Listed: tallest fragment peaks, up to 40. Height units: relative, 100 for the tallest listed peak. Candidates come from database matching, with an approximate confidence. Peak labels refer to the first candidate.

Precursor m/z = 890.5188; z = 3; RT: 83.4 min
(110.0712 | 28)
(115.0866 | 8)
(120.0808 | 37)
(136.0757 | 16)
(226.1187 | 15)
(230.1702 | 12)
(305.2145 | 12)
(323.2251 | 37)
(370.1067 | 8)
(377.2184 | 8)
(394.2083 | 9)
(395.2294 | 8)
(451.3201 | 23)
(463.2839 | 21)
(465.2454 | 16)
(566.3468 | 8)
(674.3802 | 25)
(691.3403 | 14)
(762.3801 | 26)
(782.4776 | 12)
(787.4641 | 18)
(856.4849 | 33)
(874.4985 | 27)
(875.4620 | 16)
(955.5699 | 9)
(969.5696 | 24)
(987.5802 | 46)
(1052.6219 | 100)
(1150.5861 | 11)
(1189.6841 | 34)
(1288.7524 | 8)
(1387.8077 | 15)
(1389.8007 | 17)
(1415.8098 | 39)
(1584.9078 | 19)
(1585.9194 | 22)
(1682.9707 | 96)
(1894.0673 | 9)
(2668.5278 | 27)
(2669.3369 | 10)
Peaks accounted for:
y9	955.5699
y10 +P	1052.6219
y11 +H	1189.6841
y12 +V	1288.7524
y13 +T	1389.8007
y15 +PV	1585.9194
y16 +P	1682.9707
b2 +[TMTpro]-SA	463.2839
b4 +PN	674.3802
b5 +I	787.4641
b6 +S	874.4985
b7 +L	987.5802
b6-H2O	856.4849
b7-H2O	969.5696
int(SLPP)	395.2294
imm H	110.0712
intact tag	305.2145
Peptide: [TMTpro]-SAPNISLPPVTVHPGQALQLGLR (99%)
Modifications: a TMTpro tag on the N-terminus
Mass error: -0.1 ppm
Bond coverage: 11 of 22
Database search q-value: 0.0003
Protein: NHL repeat containing 2 (Nhlrc2, A0ABK0M4I3)
Order not shown by the fragments: S1-A2, P3-N4, P9-V10, G15-R23

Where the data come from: The sample comes from Rattus norvegicus. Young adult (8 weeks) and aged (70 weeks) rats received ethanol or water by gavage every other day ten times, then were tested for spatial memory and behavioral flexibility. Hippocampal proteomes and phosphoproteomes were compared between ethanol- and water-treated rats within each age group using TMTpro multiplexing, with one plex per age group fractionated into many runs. Conditions of this sample: material: hippocampus; time: aged (70 weeks old at start); tmt mix: ethanol gavage and water gavage rats; fraction: 15. The protease used was trypsin. MS/MS acquired on Q Exactive HF.